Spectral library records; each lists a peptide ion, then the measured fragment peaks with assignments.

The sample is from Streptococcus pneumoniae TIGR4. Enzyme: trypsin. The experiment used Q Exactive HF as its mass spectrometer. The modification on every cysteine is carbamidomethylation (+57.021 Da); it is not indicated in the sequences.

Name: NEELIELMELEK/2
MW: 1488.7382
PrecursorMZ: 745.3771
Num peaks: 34
129.1033 21 y1-18
130.0880 10 y1-17
147.1134 18 y1
187.1428 100
199.0715 22
215.1415 30
216.0984 36 a2
220.7086 14
226.0808 25 b2-18
227.0670 17 b2-17
243.1346 31 internal EL
244.0925 98 b2
258.1512 13
261.0908 22 internal ME
262.1536 24
270.1495 11
314.1000 11
345.1002 16
356.2171 22 internal ELI
373.1349 75 b3
374.1708 21
389.2429 23 y3
485.2361 14
486.2179 21 b4
503.2182 18 internal ELME
518.2745 30 y4
616.3058 14
649.3282 23 y5
762.4099 20 y6
891.4489 29 y7
1004.5246 33 y8
1046.5525 16
1117.6190 15 y9
1246.6228 16
Confidence: 99%